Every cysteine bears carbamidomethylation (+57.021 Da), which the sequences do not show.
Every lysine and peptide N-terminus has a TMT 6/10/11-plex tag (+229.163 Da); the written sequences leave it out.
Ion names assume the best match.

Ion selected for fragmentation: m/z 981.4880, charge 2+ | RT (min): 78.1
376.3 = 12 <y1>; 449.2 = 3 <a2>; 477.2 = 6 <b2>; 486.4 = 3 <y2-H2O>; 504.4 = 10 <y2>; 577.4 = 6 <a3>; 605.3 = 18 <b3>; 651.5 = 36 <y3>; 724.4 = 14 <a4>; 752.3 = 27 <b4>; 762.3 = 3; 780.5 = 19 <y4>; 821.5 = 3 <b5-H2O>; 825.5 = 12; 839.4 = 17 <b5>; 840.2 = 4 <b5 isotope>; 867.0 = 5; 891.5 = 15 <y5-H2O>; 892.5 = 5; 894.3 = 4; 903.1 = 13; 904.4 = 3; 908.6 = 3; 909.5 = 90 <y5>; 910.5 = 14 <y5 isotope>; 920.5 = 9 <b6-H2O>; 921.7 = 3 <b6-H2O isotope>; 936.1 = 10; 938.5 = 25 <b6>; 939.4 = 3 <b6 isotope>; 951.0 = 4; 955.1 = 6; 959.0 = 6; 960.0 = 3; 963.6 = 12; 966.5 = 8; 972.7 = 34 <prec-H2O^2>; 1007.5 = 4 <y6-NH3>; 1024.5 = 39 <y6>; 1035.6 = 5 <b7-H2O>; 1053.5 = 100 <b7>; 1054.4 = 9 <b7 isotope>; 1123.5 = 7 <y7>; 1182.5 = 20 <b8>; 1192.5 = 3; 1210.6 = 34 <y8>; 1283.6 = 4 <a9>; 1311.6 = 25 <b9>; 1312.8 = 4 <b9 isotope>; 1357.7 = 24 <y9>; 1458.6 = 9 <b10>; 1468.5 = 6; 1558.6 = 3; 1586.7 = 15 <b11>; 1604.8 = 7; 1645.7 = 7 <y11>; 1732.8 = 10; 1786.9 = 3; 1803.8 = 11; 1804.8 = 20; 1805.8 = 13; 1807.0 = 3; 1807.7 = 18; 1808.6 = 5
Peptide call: SCQFSVDEEFQK (almost certain, 99%)
Mods: only the fixed ones; Error: +0.4 ppm; Share of listed intensity explained: 77%; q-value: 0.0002; Protein: Transcription initiation factor IIE subunit beta (GTF2E2, P29084); Position in protein: 207-218; Species: Homo sapiens; Order taken from the database: none

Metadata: Taxonomy: Homo sapiens. Recorded for this sample: fraction: 17. Proteins were cut into peptides with trypsin. Instrument and fragmentation method: Orbitrap Fusion Lumos, CID. Fragment tolerance: 0.5 m/z.